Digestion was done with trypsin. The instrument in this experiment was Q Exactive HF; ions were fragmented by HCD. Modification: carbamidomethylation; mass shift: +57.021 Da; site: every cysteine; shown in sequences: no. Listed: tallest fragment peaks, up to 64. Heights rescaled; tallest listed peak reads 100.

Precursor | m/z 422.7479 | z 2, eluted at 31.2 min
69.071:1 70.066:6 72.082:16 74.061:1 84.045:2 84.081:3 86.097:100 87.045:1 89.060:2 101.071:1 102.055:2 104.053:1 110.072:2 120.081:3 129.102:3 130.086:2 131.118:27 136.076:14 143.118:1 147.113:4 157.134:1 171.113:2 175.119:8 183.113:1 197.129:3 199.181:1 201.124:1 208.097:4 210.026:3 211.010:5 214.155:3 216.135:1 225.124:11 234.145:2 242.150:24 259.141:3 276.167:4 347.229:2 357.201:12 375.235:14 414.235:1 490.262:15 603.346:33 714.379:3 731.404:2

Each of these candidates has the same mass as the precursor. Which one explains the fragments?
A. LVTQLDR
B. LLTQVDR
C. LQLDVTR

Option C: LQLDVTR. b and y ions matched: 2 for A, 3 for B and 7 for C.

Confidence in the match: secure
Ions assigned:
  72.082 imm(V)
  74.061 imm(T)
  84.045 imm(Q-NH3)
  86.097 imm(L/I)
  101.071 imm(Q)
  175.119 y1
  183.113 int VT-H2O
  201.124 int VT
  214.155 a2
  225.124 b2-NH3
  242.150 b2
  259.141 y2-NH3
  276.167 y2
  357.201 y6-H2O^2
  375.235 y3
  414.235 precursor-NH3^2
  490.262 y4
  603.346 y5
  714.379 y6-NH3
  731.404 y6